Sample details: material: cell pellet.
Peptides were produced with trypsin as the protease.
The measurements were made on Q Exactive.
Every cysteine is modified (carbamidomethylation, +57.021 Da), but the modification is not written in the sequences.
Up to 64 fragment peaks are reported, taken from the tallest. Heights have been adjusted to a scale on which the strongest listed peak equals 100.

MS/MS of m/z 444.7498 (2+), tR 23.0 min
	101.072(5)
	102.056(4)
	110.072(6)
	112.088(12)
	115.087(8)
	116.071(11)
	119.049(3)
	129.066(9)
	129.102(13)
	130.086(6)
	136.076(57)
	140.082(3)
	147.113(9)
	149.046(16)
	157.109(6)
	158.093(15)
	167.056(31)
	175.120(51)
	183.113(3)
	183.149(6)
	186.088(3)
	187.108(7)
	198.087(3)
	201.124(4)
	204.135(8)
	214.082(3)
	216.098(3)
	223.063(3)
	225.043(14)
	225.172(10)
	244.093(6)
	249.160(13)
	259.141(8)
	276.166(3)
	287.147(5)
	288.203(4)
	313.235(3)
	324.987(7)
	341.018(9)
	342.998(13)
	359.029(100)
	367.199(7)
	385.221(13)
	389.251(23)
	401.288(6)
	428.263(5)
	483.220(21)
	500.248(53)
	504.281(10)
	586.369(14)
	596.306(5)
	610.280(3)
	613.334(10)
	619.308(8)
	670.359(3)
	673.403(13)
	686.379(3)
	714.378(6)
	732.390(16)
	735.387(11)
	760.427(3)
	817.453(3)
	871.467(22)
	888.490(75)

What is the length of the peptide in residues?
The peptide has 7 residues.

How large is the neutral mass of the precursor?
From (m/z − 1.00728) × 2 we get 887.485 Da.

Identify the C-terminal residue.
Arginine [R].

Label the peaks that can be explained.
175.12 (y1); 276.17 (y2); 389.25 (y3); 504.28 (y4); 619.31 (y5); 732.39 (y6); 385.22 (b3); 500.25 (b4); 613.33 (b5); 714.38 (b6); 157.11 (y1-18); 158.09 (y1-17); 259.14 (y2-17); 483.22 (b4-17); 596.31 (b5-17); 888.49 (precursor); 112.09 (imm. R-17)

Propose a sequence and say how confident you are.
RLDDLTR
Match probability: 99%
Other contenders: none close

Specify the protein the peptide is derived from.
Methyl-accepting chemotaxis protein (HMPREF9195_02352, A0AA87TDW5, Treponema medium), residues 655 to 661.